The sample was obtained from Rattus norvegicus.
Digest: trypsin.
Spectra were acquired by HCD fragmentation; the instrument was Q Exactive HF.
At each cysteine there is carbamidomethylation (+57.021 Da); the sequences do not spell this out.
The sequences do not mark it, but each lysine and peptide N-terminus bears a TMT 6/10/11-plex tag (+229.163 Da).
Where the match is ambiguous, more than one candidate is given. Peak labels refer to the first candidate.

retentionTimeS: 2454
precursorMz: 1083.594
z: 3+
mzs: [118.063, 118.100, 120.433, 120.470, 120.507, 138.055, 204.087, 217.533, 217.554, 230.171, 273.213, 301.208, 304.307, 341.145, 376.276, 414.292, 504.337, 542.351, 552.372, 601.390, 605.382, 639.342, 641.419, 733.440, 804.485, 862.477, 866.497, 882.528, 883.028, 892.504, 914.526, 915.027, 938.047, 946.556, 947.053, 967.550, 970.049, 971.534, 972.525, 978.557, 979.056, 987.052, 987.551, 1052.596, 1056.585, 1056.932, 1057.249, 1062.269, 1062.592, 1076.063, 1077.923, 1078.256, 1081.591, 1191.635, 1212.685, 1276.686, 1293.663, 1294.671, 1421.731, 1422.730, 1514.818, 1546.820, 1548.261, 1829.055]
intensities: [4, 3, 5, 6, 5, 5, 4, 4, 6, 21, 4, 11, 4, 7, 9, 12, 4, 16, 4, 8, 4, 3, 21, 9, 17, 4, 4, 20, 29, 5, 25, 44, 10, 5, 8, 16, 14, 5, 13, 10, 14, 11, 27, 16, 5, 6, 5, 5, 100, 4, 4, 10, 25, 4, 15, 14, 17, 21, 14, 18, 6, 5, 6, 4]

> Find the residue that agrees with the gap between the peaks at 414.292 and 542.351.
Observed difference: 128.059. Matching residue: glutamine (Q). Residue mass: 128.059.

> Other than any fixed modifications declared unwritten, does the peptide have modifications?
Yes. What should be reported: oxidation on M16.

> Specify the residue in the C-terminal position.
Lysine, symbol K.

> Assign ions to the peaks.
m/z 230.171: cleaved tag
m/z 273.213: a1
m/z 301.208: b1
m/z 341.145: internal PDQ
m/z 376.276: y1
m/z 414.292: b2
m/z 504.337: y2
m/z 542.351: b3
m/z 552.372: internal PPK
m/z 605.382: y3
m/z 641.419: b4
m/z 733.440: y5
m/z 804.485: b5
m/z 862.477: y6
m/z 882.528: y13-CH4SO²⁺
m/z 883.028: y13-CH4SO²⁺ 13C
m/z 914.526: y13²⁺
m/z 915.027: y13²⁺ 13C
m/z 946.556: y14-CH4SO²⁺
m/z 947.053: y14-CH4SO²⁺ 13C
m/z 967.550: b6
m/z 970.049: y14-NH3²⁺
m/z 978.557: y14²⁺
m/z 979.056: y14²⁺ 13C
m/z 987.052: b13²⁺
m/z 1077.923: precursor-NH3³⁺
m/z 1078.256: precursor-NH3³⁺ 13C
m/z 1081.591: b7
m/z 1212.685: y10-CH4SO
m/z 1276.686: y10
m/z 1293.663: b9
m/z 1294.671: b9 13C
m/z 1421.731: b10
m/z 1422.730: b10 13C

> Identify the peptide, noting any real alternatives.
AIQVYYNPDQPPKPGM(ox)IEGATQK
Probability: 0.99

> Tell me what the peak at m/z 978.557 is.
The annotation at m/z 978.557 is y14²⁺, which stands for the last 14 residues (QPPKPGMIEGATQK), charge 2+.

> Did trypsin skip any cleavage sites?
Missed cleavages: none.